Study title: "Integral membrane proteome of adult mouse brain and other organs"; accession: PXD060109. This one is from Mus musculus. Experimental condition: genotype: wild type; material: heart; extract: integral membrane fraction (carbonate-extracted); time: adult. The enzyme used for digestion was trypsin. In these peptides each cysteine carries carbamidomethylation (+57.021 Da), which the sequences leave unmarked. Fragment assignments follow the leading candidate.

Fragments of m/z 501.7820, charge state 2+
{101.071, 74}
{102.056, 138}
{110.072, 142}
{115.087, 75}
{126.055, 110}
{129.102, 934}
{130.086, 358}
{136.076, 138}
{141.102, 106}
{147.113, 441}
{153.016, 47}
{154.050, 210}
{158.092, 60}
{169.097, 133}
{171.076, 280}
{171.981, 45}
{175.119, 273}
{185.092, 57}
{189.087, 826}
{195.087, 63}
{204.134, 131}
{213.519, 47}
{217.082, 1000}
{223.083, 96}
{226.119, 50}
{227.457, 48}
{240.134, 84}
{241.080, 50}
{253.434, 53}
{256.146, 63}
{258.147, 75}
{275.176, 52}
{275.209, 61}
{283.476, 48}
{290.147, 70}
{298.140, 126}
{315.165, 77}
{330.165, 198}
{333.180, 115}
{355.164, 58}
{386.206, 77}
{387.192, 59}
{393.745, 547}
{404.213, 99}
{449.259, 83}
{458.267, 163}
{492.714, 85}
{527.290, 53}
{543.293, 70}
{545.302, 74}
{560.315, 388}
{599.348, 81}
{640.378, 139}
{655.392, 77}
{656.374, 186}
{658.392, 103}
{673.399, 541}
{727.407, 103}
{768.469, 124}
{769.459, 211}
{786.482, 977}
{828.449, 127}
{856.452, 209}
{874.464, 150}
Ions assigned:
mz,ion
217.08,b2
786.48,y6
129.10,y1-H2O
189.09,a2
393.75,y6 2+
673.40,y5
147.11,y1
560.32,y4
130.09,y1-NH3
769.46,y6-NH3
856.45,b7
330.17,b3
656.37,y5-NH3
458.27,y7 2+
102.06,imm E
768.47,y6-H2O
727.41,b6
404.21,y3
449.26,y7-H2O 2+
599.35,b5
655.39,y5-H2O
386.21,y3-H2O
258.15,y2-H2O
101.07,imm Q
543.29,y4-NH3
527.29,int IRQE
Peptide matches:
* SELIRQEK	near certain
PTMs: none | Chemical formula: C42H75N13O15 | Calculated monoisotopic mass: 1001.5506 Da | Explained intensity: 68% | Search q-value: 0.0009 | Protein match: Spectrin beta chain (Sptb, Q3UGX2) | Position in protein: 412-419 | Measured neutral mass: 1001.549 Da